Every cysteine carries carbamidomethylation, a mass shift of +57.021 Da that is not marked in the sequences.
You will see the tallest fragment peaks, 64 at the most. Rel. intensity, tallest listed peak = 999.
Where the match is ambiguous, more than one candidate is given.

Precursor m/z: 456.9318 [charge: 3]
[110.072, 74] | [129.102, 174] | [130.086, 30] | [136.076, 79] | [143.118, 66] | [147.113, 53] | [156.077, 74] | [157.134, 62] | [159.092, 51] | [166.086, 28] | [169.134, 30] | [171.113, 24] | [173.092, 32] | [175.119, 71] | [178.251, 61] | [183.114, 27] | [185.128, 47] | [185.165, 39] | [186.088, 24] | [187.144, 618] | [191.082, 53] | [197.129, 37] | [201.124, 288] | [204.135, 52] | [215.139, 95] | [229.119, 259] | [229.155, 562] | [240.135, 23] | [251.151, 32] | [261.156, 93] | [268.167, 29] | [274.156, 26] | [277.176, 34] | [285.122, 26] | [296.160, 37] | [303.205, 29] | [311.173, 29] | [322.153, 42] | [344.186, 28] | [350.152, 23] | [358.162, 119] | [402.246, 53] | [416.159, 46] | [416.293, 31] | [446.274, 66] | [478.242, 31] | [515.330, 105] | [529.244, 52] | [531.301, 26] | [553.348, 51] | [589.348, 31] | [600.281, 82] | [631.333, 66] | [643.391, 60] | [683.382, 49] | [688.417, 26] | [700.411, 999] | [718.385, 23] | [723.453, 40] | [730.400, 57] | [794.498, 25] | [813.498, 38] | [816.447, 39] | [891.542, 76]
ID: KYWPAAVHLVGK
P(correct): 90%
Competing matches: none
Elemental formula: C67H101N17O14 | Share of listed intensity explained: 17% | Bonds covered: 8 of 11 | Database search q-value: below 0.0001 | Measured neutral mass: 1367.774 Da | Order not shown by the fragments: K1-W3, A6-V7
Labelled peaks:
[110.072, 74] "Imm-H" | [129.102, 174] "y1-H2O" | [130.086, 30] "y1-NH3" | [136.076, 79] "Imm-Y" | [143.118, 66] "?" | [147.113, 53] "y1" | [156.077, 74] "?" | [157.134, 62] "?" | [159.092, 51] "Imm-W" | [166.086, 28] "?" | [169.134, 30] "?" | [171.113, 24] "?" | [173.092, 32] "?" | [175.119, 71] "?" | [178.251, 61] "?" | [183.114, 27] "?" | [185.128, 47] "?" | [185.165, 39] "?" | [186.088, 24] "?" | [187.144, 618] "?" | [191.082, 53] "?" | [197.129, 37] "?" | [201.124, 288] "?" | [204.135, 52] "y2" | [215.139, 95] "?" | [229.119, 259] "?" | [229.155, 562] "?" | [240.135, 23] "?" | [251.151, 32] "?" | [261.156, 93] "?" | [268.167, 29] "?" | [274.156, 26] "b2-H2O" | [277.176, 34] "y5^2+" | [285.122, 26] "?" | [296.160, 37] "?" | [303.205, 29] "y3" | [311.173, 29] "?" | [322.153, 42] "?" | [344.186, 28] "?" | [350.152, 23] "?" | [358.162, 119] "?" | [402.246, 53] "?" | [416.159, 46] "?" | [416.293, 31] "y4" | [446.274, 66] "y9^2+" | [478.242, 31] "b3" | [515.330, 105] "?" | [529.244, 52] "?" | [531.301, 26] "?" | [553.348, 51] "y5" | [589.348, 31] "?" | [600.281, 82] "?" | [631.333, 66] "?" | [643.391, 60] "?" | [683.382, 49] "?" | [688.417, 26] "?" | [700.411, 999] "?" | [718.385, 23] "?" | [723.453, 40] "y7" | [730.400, 57] "?" | [794.498, 25] "y8" | [813.498, 38] "?" | [816.447, 39] "b7" | [891.542, 76] "y9"
Another precursor seems to contribute: TLGQLNLR [z=2] - y1 175.119, b2 215.139, y3 402.246, y4 515.330, y5 643.391, y6 700.411, y7 813.498

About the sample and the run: The sample material stems from Moorella thermoacetica ATCC 39073. Conditions of this sample: strain: ATCC 39073. Protein digestion was performed with trypsin. The fragmentation method was HCD, and the measurements were made on Orbitrap Fusion Lumos.